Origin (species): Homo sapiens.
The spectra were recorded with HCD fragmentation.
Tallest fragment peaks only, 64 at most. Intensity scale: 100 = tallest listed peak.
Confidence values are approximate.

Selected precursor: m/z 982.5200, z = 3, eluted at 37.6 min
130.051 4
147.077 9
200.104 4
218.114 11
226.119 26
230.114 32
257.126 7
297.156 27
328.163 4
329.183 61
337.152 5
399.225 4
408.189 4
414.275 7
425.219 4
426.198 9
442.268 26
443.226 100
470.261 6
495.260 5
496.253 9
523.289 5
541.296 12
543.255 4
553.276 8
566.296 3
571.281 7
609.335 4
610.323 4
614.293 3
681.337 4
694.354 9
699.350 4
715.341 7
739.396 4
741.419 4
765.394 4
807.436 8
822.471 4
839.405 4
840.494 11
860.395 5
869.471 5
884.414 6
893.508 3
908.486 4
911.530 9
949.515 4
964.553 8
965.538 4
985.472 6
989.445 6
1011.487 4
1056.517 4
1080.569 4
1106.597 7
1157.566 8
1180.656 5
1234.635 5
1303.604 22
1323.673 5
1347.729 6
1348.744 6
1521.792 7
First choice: TQVIPTTVAAPTPAQAQITATGQQQPQAQ
Estimated confidence: 99%
Close rivals: -
Mods: none; Formula: C126H209N37O44; Monoisotopic mass: 2944.5254 Da; Precursor mass error: +4.3 ppm; Species: Homo sapiens; Measured neutral mass: 2944.538 Da
Marked peaks: 147.08 -> y1; 218.11 -> y2; 443.23 -> y4; 571.28 -> y5; 699.35 -> y6; 884.41 -> y8; 985.47 -> y9; 1056.52 -> y10; 1157.57 -> y11; 230.11 -> b2; 329.18 -> b3; 442.27 -> b4; 741.42 -> b7; 840.49 -> b8; 911.53 -> b9; 1180.66 -> b12; 1348.74 -> b14; 130.05 -> y1-NH3; 200.10 -> y2-H2O; 328.16 -> y3-H2O; 425.22 -> y4-H2O; 426.20 -> y4-NH3; 822.47 -> b8-H2O; 893.51 -> b9-H2O; 964.55 -> b10-H2O; 965.54 -> b10-NH3; 414.28 -> a4; 226.12 -> int. QP; 257.13 -> int. QQ; 297.16 -> int. PAQ; 399.23 -> int. PTTV; 470.26 -> int. PTTVA; 495.26 -> int. PTPAQ; 496.25 -> int. PAQAQ; 541.30 -> int. PTTVAA; 566.30 -> int. PTPAQA; 609.34 -> int. PAQAQI